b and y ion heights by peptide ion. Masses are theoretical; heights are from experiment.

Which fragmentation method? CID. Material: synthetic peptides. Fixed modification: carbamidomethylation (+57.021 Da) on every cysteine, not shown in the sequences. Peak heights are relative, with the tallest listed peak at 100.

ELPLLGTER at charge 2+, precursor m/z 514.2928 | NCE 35
* 175.119|1 <y1>
* 231.619|1 <y4(2+)>
* 243.134|7 <b2>
* 288.161|1 <y5(2+)>
* 304.162|3 <y2>
* 340.187|1 <b3>
* 344.703|1 <y6(2+)>
* 393.229|100 <y7(2+)>
* 405.209|4 <y3>
* 449.771|1 <y8(2+)>
* 453.271|1 <b4>
* 462.231|47 <y4>
* 566.355|8 <b5>
* 575.315|12 <y5>
* 623.376|1 <b6>
* 688.399|2 <y6>
* 724.424|1 <b7>
* 785.452|33 <y7>
* 853.467|1 <b8>

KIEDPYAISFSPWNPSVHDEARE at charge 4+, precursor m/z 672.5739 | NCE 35
* 242.186|1 <b2>
* 252.781|1 <y6(3+)>
* 292.158|1 <b5(2+)>
* 304.162|1 <y2>
* 310.138|1 <y5(2+)>
* 347.165|1 <y9(3+)>
* 371.229|1 <b3>
* 373.690|1 <b6(2+)>
* 375.199|1 <y3>
* 378.667|1 <y6(2+)>
* 385.179|1 <y10(3+)>
* 409.208|5 <b7(2+)>
* 428.201|1 <y7(2+)>
* 447.206|2 <y11(3+)>
* 465.750|12 <b8(2+)>
* 471.717|1 <y8(2+)>
* 486.256|3 <b4>
* 504.241|2 <y4>
* 508.567|17 <y13(3+)>
* 509.266|31 <b9(2+)>
* 520.244|8 <y9(2+)>
* 557.590|8 <y14(3+)>
* 577.265|5 <y10(2+)>
* 582.800|11 <b10(2+)>
* 583.309|11 <b5>
* 586.601|5 <y15(3+)>
* 619.268|2 <y5>
* 624.295|7 <y16(3+)>
* 626.316|34 <b11(2+)>
* 647.974|3 <y17(3+)>
* 674.843|1 <b12(2+)>
* 690.342|2 <b18(3+)>
* 702.329|1 <y18(3+)>
* 718.831|83 <y12(2+)>
* 728.685|4 <b19(3+)>
* 746.372|5 <b6>
* 756.327|2 <y6>
* 762.347|100 <y13(2+)>
* 771.699|1 <b20(3+)>
* 773.022|1 <y20(3+)>
* 795.378|1 <b21(3+)>
* 817.409|24 <b7>
* 824.904|1 <b14(2+)>
* 835.882|49 <y14(2+)>
* 853.731|20 <y22(3+)>
* 855.396|1 <y7>
* 873.430|1 <b15(2+)>
* 879.398|46 <y15(2+)>
* 916.946|1 <b16(2+)>
* 930.493|16 <b8>
* 935.940|9 <y16(2+)>
* 942.428|1 <y8>
* 966.481|1 <b17(2+)>
* 971.458|1 <y17(2+)>
* 1017.525|7 <b9>
* 1039.480|3 <y9>
* 1092.523|1 <b19(2+)>
* 1101.516|1 <y19(2+)>
* 1153.523|1 <y10>
* 1164.594|3 <b10>
* 1192.563|1 <b21(2+)>
* 1223.551|1 <y21(2+)>
* 1251.626|3 <b11>
* 1280.093|1 <y22(2+)>
* 1339.603|1 <y11>
* 1436.655|1 <y12>
* 1523.687|1 <y13>

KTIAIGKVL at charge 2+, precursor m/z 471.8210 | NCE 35
* 207.639|1 <b4(2+)>
* 230.150|7 <b2>
* 231.170|23 <y2>
* 264.181|1 <b5(2+)>
* 343.234|6 <b3>
* 356.739|2 <b7(2+)>
* 357.250|2 <y7(2+)>
* 359.265|3 <y3>
* 406.274|100 <b8(2+)>
* 407.773|1 <y8(2+)>
* 414.271|10 <b4>
* 416.287|35 <y4>
* 527.355|36 <b5>
* 529.371|14 <y5>
* 584.377|8 <b6>
* 600.408|20 <y6>
* 712.472|48 <b7>
* 713.492|40 <y7>
* 811.540|7 <b8>
* 814.540|48 <y8>

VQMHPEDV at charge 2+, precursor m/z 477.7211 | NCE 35
* 228.134|25 <b2>
* 233.113|6 <y2>
* 248.620|1 <b4(2+)>
* 297.147|2 <b5(2+)>
* 359.175|6 <b3>
* 361.668|6 <b6(2+)>
* 362.156|5 <y3>
* 364.158|5 <y6(2+)>
* 419.182|87 <b7(2+)>
* 428.187|16 <y7(2+)>
* 459.209|100 <y4>
* 496.234|33 <b4>
* 593.286|6 <b5>
* 596.267|9 <y5>
* 722.329|16 <b6>
* 727.308|77 <y6>
* 837.356|21 <b7>
* 855.367|11 <y7>

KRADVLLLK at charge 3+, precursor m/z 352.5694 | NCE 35
* 143.105|1 <b2(2+)>
* 147.113|33 <y1>
* 187.144|11 <y3(2+)>
* 236.137|28 <b4(2+)>
* 243.686|28 <y4(2+)>
* 260.197|29 <y2>
* 285.672|10 <b5(2+)>
* 293.220|6 <y5(2+)>
* 342.214|19 <b6(2+)>
* 356.240|1 <b3>
* 373.281|100 <y3>
* 386.252|2 <y7(2+)>
* 398.756|27 <b7(2+)>
* 455.298|46 <b8(2+)>
* 464.303|39 <y8(2+)>
* 471.267|5 <b4>
* 486.365|42 <y4>
* 570.336|4 <b5>
* 585.433|28 <y5>
* 683.420|5 <b6>
* 700.460|1 <y6>
* 771.497|1 <y7>
* 796.504|7 <b7>

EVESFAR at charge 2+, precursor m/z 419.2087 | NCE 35
* 175.119|25 <y1>
* 229.118|7 <b2>
* 246.156|100 <y2>
* 305.153|26 <y5(2+)>
* 354.687|1 <y6(2+)>
* 358.161|2 <b3>
* 393.224|52 <y3>
* 445.193|1 <b4>
* 480.257|90 <y4>
* 592.261|2 <b5>
* 609.299|28 <y5>
* 663.298|1 <b6>
* 708.367|1 <y6>

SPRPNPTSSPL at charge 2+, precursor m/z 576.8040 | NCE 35
* 185.092|1 <b2>
* 229.155|70 <y2>
* 316.187|16 <y3>
* 325.174|1 <b6(2+)>
* 341.193|8 <b3>
* 375.698|1 <b7(2+)>
* 403.219|3 <y4>
* 419.214|1 <b8(2+)>
* 438.246|1 <b4>
* 462.730|5 <b9(2+)>
* 484.762|4 <y9(2+)>
* 504.266|1 <y5>
* 511.257|12 <b10(2+)>
* 533.288|1 <y10(2+)>
* 552.289|13 <b5>
* 601.319|10 <y6>
* 649.342|1 <b6>
* 715.362|1 <y7>
* 750.389|14 <b7>
* 812.415|8 <y8>
* 837.421|27 <b8>
* 924.453|100 <b9>
* 968.516|1 <y9>
* 1021.506|1 <b10>